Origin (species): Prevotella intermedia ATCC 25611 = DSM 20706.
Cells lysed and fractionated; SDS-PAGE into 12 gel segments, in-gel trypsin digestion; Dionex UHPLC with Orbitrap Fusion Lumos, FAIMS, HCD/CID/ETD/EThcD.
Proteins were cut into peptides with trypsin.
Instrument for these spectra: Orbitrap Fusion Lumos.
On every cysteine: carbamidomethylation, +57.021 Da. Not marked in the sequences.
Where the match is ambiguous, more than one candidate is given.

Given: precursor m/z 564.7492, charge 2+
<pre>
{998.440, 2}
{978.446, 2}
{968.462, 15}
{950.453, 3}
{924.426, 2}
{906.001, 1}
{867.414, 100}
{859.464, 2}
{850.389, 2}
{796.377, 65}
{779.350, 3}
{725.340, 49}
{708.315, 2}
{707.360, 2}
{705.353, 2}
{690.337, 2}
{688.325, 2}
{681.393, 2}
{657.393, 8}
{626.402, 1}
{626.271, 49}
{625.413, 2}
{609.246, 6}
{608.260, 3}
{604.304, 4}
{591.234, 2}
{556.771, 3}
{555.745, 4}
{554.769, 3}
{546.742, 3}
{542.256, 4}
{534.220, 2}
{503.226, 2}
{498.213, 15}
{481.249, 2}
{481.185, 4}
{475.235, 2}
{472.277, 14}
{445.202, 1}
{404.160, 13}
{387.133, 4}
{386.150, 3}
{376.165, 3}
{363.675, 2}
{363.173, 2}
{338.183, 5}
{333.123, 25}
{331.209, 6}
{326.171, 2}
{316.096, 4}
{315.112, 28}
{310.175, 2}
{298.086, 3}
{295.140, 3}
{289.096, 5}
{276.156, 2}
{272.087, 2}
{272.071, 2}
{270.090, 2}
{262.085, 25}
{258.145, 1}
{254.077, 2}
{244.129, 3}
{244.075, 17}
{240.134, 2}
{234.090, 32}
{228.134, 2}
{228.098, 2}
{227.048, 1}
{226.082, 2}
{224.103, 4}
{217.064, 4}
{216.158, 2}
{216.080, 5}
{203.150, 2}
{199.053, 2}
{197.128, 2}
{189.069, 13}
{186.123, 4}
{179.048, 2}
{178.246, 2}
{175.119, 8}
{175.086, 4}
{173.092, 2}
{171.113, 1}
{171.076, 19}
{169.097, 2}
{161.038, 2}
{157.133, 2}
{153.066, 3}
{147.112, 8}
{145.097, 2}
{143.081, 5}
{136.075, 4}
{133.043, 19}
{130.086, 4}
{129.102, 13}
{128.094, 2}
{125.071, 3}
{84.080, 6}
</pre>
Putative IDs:
1. CTAAVQCYR - 99%
Mods: only the fixed ones; Calculated mass: 1127.4852 Da; Mass error: -1.2 ppm; Explained intensity: 70%; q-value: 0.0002; Taxon: Prevotella intermedia; Order taken from the database: none
Peak labels: 867.414: y7; 796.377: y6; 626.271: y4; 725.340: y5; 234.090: a2; 315.112: b3-H2O; 333.123: b3; 262.085: b2; 133.043: a1; 244.075: b2-H2O; 968.462: y8; 498.213: y3; 404.160: b4; 175.119: y1; 609.246: y4-NH3; 143.081: AA internal; 289.096: QC internal; 338.183: y2; 136.075: immonium Y; 481.185: y3-NH3; 555.745: precursor-H2O++; 376.165: a4; 779.350: y6-NH3; 244.129: TAA internal; 386.150: b4-H2O; 950.453: y8-H2O; 608.260: y4-H2O; 850.389: y7-NH3; 173.092: TA internal; 475.235: a5; 363.173: y5++; 503.226: b5; 708.315: y5-NH3; 145.097: TA-CO internal; 228.134: VQ internal; 171.113: AV internal